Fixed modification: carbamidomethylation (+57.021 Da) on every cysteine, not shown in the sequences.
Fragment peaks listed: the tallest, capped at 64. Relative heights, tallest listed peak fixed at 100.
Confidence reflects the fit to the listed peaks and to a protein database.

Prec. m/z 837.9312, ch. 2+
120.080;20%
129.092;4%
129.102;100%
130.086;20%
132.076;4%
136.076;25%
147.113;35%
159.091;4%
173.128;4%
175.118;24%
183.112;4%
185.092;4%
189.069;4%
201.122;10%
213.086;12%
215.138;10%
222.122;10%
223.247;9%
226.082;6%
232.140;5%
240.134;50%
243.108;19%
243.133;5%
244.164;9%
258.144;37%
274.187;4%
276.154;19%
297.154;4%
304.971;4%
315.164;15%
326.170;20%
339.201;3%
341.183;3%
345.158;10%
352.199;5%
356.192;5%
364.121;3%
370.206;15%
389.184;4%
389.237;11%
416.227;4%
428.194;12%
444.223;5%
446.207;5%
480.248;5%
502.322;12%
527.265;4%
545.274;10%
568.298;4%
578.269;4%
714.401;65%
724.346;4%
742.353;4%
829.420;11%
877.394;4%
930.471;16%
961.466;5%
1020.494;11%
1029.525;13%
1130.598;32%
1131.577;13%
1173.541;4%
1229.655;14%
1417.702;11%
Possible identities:
#1 EKGMVTVTDPDLIEK (99%)
Calculated monoisotopic mass: 1673.8546 Da | Matched intensity: 69% | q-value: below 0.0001 | Protein match: Ubiquitin-like modifier-activating enzyme 6 (Uba6, Q8C7R4) | Precursor neutral mass: 1673.848 Da
Labelled peaks: y1-H2O 129.102, y1-NH3 130.086, y1 147.113, int. VT-CO 173.128, int. VT-H2O 183.112, int. DP-CO 185.092, int. GM 189.069, int. VT 201.122, int. DP 213.086, int. IE-CO 215.138, b2-H2O 240.134, int. IE 243.133, b2 258.144, y2 276.154, b3-H2O 297.154, b3 315.164, int. PDL 326.170, int. GMVT 389.184, y3 389.237, b4-H2O 428.194, b4 446.207, y4 502.322, b5-H2O 527.265, b5 545.274, int. PDLIE 568.298, b11-H2O++ 578.269, y6 714.401, y7 829.420, y8 930.471, b9 961.466, y10 1130.598, b11 1173.541, y11 1229.655, y13 1417.702

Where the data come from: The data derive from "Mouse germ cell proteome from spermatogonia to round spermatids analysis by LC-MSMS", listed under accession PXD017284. Sample species: Mus musculus. Enzyme used for proteolysis: trypsin. Recorded with HCD fragmentation (instrument: Q Exactive HF).